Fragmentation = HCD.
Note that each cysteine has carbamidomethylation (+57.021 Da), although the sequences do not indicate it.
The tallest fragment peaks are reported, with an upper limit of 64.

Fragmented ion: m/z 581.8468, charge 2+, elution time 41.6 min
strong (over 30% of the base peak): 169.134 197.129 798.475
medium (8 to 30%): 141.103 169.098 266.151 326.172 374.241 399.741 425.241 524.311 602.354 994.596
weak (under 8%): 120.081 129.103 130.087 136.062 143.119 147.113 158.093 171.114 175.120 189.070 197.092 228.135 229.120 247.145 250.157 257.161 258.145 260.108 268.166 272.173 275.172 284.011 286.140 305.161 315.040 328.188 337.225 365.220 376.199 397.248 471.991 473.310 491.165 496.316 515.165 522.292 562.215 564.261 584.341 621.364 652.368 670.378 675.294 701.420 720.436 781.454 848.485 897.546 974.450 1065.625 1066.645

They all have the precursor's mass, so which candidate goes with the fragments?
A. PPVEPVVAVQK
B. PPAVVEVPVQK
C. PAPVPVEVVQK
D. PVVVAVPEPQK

C fits best. Tally of matched b and y ions: 4 for A, 9 for B, 14 for C and 4 for D.

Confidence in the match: 99%
Peaks accounted for: y1 147.113, y2 275.172, y3 374.241, y4 473.310, y5 602.354, y6 701.420, y7 798.475, y7^2 399.741, y8 897.546, y9 994.596, y10 1065.625, b2 169.098, b3 266.151, b4 365.220, y1-H2O 129.103, y1-NH3 130.087, y2-H2O 257.161, y2-NH3 258.145, y5-H2O 584.341, y7-NH3 781.454, y10-H2O^2 524.311, a2 141.103, a4 337.225, PV-CO internal 169.134, PV internal 197.129, VQ internal 228.135, VE internal 229.120, APV internal 268.166, PVE internal 326.172, VEV internal 328.188, VPVE internal 425.241, PVPVE internal 522.292, PVPVEV internal 621.364, PVEVVQ internal 652.368